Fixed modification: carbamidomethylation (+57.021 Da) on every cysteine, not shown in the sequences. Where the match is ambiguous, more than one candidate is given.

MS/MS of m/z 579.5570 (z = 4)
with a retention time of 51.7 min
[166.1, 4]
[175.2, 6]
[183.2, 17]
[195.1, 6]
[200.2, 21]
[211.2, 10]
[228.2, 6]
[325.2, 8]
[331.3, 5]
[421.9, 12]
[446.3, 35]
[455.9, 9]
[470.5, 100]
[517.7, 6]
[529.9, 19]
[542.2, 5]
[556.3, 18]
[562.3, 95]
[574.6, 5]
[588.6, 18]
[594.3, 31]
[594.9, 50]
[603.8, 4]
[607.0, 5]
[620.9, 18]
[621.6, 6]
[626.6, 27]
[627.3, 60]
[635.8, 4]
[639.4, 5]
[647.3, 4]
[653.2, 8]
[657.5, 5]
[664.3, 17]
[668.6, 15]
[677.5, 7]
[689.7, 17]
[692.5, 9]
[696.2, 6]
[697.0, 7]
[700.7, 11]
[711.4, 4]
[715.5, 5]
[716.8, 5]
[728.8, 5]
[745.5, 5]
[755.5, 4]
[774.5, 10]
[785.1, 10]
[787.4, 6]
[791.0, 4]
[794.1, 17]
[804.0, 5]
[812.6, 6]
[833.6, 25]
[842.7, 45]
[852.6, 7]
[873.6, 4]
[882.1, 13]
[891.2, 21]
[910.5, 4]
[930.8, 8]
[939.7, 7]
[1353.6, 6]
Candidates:
- NLPLPPPPPPRGGDLMGYDRR (0.99)
Modifications: none
Cleavages seen: 11 of 20
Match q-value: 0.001
Protein's organism: Pogona vitticeps
Measured neutral mass: 2314.199 Da
Stretches of unproven order: N1-L2, P9-D14, L15-Y18
Peaks accounted for: y1 at 175.2 | y2 at 331.3 | y2++ at 166.1 | y3 at 446.3 | y7 at 910.5 | y7++ at 455.9 | y13++ at 745.5 | y14++ at 794.1 | y14+++ at 529.9 | y15++ at 842.7 | y15+++ at 562.3 | y16++ at 891.2 | y16+++ at 594.3 | y17++ at 939.7 | y17+++ at 626.6 | y18+++ at 664.3 | b2 at 228.2 | b3 at 325.2 | y11-H2O++ at 639.4 | y14-H2O++ at 785.1 | y15-H2O++ at 833.6 | y16-H2O++ at 882.1 | b2-NH3 at 211.2 | b7-H2O at 711.4 | a2 at 200.2 | y15-H2O+++ or y15-NH3+++ at 556.3 | y16-H2O+++ or b11++ at 588.6

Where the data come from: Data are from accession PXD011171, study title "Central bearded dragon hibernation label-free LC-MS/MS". The sample was sourced from Pogona vitticeps. The proteins were cleaved with trypsin. Instrument of acquisition: Orbitrap Fusion Lumos. The fragment scans are low resolution (about ±0.5 m/z).